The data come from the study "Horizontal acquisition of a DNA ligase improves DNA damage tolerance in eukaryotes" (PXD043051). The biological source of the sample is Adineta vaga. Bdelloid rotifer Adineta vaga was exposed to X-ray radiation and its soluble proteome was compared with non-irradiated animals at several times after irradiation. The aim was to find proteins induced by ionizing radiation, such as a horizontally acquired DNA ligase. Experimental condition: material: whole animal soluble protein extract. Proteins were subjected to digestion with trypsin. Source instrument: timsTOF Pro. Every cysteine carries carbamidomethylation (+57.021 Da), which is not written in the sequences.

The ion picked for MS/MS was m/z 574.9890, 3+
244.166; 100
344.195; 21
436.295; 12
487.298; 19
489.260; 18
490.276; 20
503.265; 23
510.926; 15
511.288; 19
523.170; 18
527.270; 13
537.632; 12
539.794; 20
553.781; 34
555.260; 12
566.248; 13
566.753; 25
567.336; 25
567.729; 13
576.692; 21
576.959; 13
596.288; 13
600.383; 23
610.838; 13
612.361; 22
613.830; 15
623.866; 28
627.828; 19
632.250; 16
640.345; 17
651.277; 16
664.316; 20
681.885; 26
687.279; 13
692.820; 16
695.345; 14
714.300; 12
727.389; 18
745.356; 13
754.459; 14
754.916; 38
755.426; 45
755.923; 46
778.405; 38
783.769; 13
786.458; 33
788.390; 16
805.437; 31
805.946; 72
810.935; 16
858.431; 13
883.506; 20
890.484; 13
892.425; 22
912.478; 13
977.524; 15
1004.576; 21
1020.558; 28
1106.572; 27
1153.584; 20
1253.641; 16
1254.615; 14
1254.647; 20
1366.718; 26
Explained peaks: none
Proposed peptides: not identified